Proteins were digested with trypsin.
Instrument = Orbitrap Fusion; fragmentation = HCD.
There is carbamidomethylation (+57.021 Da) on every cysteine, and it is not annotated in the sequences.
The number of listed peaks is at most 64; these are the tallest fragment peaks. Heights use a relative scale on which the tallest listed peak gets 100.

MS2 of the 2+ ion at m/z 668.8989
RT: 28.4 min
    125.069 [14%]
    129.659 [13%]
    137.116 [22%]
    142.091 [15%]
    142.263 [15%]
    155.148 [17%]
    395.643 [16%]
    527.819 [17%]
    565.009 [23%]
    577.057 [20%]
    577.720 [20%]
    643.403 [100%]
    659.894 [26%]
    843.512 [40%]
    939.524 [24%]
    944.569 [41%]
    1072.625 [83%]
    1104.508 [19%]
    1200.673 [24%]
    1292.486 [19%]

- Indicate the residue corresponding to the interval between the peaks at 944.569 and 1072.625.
  Gap 128.056: glutamine (Q), residue mass 128.059.

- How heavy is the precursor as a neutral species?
  From (m/z − 1.00728) × 2 we get 1335.783 Da.

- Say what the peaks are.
  y9-H2O++ = 527.819; y5 = 643.403; prec-H2O++ = 659.894; y7 = 843.512; y8 = 944.569; y9 = 1072.625; y10 = 1200.673

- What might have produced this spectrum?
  {"K(+8.01)QQTTVPQK(+8.01)PR(+10.01)": "99%"}